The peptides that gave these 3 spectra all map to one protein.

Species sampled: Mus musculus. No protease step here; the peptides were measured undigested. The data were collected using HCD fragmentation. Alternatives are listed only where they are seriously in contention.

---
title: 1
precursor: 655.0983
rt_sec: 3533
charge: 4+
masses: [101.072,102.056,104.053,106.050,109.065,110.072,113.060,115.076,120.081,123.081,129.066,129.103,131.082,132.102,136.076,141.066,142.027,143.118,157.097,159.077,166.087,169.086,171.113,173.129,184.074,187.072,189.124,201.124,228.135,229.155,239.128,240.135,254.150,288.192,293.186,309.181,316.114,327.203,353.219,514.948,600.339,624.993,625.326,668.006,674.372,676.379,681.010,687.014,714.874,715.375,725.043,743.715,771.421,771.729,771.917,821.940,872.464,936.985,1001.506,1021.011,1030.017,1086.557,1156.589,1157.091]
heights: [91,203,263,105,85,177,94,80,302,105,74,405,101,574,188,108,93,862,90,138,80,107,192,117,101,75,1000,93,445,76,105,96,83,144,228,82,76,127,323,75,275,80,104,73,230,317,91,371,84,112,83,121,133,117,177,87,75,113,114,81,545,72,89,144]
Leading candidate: SVRKFTEKHEWITTEEGIGTVGI
Estimated confidence: 0.99
Fragment annotation: Imm-E (102.056); Imm-H (110.072); Imm-F (120.081); y(1) (132.102); y(2)-18 (171.113); y(2) (189.124); GIG internal (228.135); y(3) (288.192); EEG internal (316.114); b(15)(3+) (624.993); b(15)(3+) 13C (625.326); b(16)(3+) (668.006); b(17)(3+) (687.014); b(11)(2+) (714.874); b(11)(2+) 13C (715.375); b(19)(3+) (743.715); b(12)(2+) (771.421); b(12)(2+) 13C (771.917); b(13)(2+) (821.940); b(14)(2+) (872.464); b(15)(2+) (936.985); b(16)(2+) (1001.506); b(17)-18(2+) (1021.011); b(17)(2+) (1030.017); b(18)(2+) (1086.557); b(20)-18(2+) (1156.589); b(20)-17(2+) (1157.091)

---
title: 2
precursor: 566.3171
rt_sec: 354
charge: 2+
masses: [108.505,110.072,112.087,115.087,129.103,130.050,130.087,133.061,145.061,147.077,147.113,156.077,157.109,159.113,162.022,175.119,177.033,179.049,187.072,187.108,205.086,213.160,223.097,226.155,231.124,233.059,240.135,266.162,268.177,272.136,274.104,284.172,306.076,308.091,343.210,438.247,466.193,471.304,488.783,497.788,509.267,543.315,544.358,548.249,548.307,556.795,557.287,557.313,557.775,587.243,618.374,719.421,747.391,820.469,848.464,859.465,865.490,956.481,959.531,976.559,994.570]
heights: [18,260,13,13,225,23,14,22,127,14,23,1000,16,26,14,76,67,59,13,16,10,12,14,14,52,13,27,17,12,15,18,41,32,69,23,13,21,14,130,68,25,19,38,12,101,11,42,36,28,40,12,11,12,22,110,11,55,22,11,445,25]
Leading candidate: SVRKFTEKH
Estimated confidence: 0.99
Fragment annotation: Imm-H (110.072); Imm-R-17 (112.087); y(1) (156.077); a(2) (159.113); b(2) (187.108); y(2)-18 (266.162); y(2) (284.172); b(3) (343.210); b(4) (471.304); b(8)(2+) (488.783); precursor-18(2+) (557.313); b(5) (618.374); b(6) (719.421); a(7) (820.469); b(7) (848.464); b(8)-17 (959.531); b(8) (976.559)

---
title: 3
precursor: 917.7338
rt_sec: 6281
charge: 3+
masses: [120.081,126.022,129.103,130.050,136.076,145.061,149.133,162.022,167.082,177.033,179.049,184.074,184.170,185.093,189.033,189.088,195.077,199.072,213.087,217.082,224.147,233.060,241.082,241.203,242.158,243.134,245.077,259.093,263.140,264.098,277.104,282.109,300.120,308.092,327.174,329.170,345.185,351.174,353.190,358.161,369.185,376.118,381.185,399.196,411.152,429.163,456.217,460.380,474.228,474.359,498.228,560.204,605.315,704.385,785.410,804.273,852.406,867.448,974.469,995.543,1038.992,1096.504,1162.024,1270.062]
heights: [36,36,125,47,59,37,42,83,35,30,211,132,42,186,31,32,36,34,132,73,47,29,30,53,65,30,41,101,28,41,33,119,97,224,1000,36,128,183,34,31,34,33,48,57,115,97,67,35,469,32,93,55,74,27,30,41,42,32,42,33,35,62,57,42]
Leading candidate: DPSEMDELMSEEAYEKYVKSIEE
Estimated confidence: 0.99
Fragment annotation: y(1)-18 (130.050); Imm-Y (136.076); a(2) (185.093); b(2)-18 (195.077); b(2) (213.087); y(2)-18 (259.093); y(2) (277.104); b(3)-18 (282.109); b(3) (300.120); DEL internal (358.161); EMD internal (376.118); b(4)-18 (411.152); b(4) (429.163); b(5) (560.204); y(5) (605.315); y(6) (704.385); b(7) (804.273); y(14)(2+) (852.406); y(7) (867.448); y(16)(2+) (974.469); y(8) (995.543); y(17)(2+) (1038.992); y(18)(2+) (1096.504); y(19)(2+) (1162.024); y(21)(2+) (1270.062)

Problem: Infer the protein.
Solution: Glycine cleavage system H protein, mitochondrial (Gcsh, Q91WK5).

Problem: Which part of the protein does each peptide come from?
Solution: SVRKFTEKH (46-54), SVRKFTEKHEWITTEEGIGTVGI (46-68), DPSEMDELMSEEAYEKYVKSIEE (148-170).

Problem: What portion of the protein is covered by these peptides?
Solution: They cover 46 of 170 residues (27%).